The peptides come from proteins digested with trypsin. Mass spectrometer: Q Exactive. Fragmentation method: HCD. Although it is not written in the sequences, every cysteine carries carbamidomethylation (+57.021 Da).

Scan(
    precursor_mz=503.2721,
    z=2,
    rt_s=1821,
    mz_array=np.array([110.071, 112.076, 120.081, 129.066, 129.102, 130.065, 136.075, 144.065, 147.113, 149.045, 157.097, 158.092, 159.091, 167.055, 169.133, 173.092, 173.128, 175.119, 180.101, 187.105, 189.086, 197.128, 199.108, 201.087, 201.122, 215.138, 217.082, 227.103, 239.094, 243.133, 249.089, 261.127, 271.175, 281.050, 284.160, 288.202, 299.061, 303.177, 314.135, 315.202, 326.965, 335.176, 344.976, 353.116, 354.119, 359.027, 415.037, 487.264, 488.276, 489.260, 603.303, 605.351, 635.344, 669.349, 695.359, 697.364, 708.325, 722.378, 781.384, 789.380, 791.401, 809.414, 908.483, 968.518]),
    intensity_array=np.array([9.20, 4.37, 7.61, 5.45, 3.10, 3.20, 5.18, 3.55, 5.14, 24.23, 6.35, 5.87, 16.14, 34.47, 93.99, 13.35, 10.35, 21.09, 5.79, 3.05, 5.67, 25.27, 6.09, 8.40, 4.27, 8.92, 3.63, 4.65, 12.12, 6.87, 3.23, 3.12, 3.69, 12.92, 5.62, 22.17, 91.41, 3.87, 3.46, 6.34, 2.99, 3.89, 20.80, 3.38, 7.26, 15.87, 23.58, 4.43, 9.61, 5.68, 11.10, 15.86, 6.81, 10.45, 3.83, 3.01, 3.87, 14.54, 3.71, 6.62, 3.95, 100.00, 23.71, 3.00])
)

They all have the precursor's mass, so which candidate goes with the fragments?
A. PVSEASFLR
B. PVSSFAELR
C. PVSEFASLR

Answer: B

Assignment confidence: 0.99
Ions assigned: y7 at 809.414; a2 at 169.133; b2 at 197.128; y8 at 908.483; y2 at 288.202; y1 at 175.119; y6 at 722.378; AE-CO internal at 173.092; y4 at 488.276; EL-CO internal at 215.138; AE internal at 201.087; immonium F at 120.081; EL internal at 243.133; y5 at 635.344; y1-NH3 at 158.092; b3 at 284.160; y7-H2O at 791.401; y2-NH3 at 271.175; VS internal at 187.105